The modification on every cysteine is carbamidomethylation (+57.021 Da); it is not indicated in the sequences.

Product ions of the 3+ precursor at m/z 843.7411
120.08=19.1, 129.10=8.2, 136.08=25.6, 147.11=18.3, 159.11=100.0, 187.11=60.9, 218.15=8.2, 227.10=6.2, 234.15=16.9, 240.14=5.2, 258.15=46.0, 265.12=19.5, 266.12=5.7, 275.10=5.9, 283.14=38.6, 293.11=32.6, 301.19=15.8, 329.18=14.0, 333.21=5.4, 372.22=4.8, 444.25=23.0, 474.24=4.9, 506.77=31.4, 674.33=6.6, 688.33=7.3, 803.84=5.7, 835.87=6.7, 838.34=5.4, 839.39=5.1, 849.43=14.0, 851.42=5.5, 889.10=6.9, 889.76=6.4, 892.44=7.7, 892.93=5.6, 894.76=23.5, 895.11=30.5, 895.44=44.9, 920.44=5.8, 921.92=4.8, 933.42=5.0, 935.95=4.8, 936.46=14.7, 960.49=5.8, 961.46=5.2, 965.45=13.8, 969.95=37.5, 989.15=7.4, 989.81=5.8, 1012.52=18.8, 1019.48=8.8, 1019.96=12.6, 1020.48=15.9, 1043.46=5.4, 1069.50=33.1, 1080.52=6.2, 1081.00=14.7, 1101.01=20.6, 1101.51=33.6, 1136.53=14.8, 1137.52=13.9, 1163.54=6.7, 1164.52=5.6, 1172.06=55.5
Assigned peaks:
F immonium	120.08
y(1)-H2O	129.10
Y immonium	136.08
y(1)	147.11
a(2)	159.11
b(2)	187.11
y(2)	234.15
b(3)-H2O	240.14
b(3)	258.15
a(4)	301.19
b(4)	329.18
y(3)	333.21
b(5)-H2O	474.24
y(7)	851.42
y(8)	965.45
y(17)²⁺	969.95
y(18)²⁺	1019.48
y(19)²⁺	1101.01
y(19)²⁺ 13C	1101.51
y(20)²⁺	1136.53
y(21)-NH3²⁺	1163.54
y(21)²⁺	1172.06
Peptide call: SVAAYVPRGSDEGQFNEQNFVSK (prob. 90%)
Modified residues: none
Molecular formula: C110H165N31O38
Monoisotopic mass: 2528.1932 Da
Explained intensity: 50%
From protein: 3-oxoacyl-[acyl-carrier-protein] synthase, mitochondrial (OXSM, Q9NWU1)
Protein positions: 87-109
Organism: Homo sapiens
Neutral mass: 2528.201 Da
Residues whose order the peaks leave open: S1-V2, P7-F15, E17-F20

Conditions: The sample derives from Homo sapiens. Sample conditions: material: colorectal tissue, microdissected cells (FFPE); clinical group: normal mucosa. Fragmentation technique: HCD.